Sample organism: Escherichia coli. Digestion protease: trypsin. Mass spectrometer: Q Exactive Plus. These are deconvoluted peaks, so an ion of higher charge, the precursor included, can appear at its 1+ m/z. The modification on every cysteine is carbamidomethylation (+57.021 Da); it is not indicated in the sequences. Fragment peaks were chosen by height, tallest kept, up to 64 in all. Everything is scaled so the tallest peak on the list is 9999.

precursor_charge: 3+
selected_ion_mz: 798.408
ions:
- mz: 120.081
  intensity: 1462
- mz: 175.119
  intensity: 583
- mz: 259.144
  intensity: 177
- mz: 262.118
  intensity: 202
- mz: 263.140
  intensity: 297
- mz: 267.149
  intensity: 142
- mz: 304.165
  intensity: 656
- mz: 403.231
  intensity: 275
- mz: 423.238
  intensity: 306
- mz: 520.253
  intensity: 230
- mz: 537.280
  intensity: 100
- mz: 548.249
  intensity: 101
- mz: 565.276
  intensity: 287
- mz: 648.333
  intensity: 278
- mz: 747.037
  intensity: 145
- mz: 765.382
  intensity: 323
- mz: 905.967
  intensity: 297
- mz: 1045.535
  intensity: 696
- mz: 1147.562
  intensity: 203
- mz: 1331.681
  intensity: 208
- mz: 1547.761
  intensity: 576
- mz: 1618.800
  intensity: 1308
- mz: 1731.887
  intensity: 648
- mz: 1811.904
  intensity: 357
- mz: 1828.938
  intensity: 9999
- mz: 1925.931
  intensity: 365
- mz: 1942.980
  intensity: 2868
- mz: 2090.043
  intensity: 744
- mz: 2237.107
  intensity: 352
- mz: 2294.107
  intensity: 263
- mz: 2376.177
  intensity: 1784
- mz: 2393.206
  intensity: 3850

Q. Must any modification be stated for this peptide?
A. No.

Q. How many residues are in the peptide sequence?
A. Peptide length = 21 residues.

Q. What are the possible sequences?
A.
- VGFFNPIASEKEEGTRLDLDR | 99%

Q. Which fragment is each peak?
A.
| m/z | ion |
|---|---|
| 120.081 | imm. F |
| 175.119 | y1 |
| 262.118 | FN internal |
| 304.165 | b3 |
| 403.231 | y3 |
| 537.280 | a5 |
| 548.249 | b5-NH3 |
| 565.276 | b5 |
| 765.382 | y13-H2O++ |
| 905.967 | y16-H2O++ |
| 1045.535 | y18++ |
| 1147.562 | y20++ |
| 1331.681 | y11 |
| 1547.761 | y13 |
| 1618.800 | y14 |
| 1731.887 | y15 |
| 1811.904 | y16-NH3 |
| 1828.938 | y16 |
| 1942.980 | y17 |
| 2090.043 | y18 |
| 2237.107 | y19 |
| 2393.206 | parent |

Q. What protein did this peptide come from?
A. Small ribosomal subunit protein bS16 (rpsP, P0A7T5), residues 36 to 56.

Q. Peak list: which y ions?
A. y1, y3, y11, y13, y14, y15, y16, y17, y18, y19 and y20.

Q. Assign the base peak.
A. The m/z 1828.938 peak is y16, meaning the last 16 residues (PIASEKEEGTRLDLDR), charge 1+.

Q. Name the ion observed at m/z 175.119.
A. mz=175.119; ion=y1; description=the last residue (R), charge 1+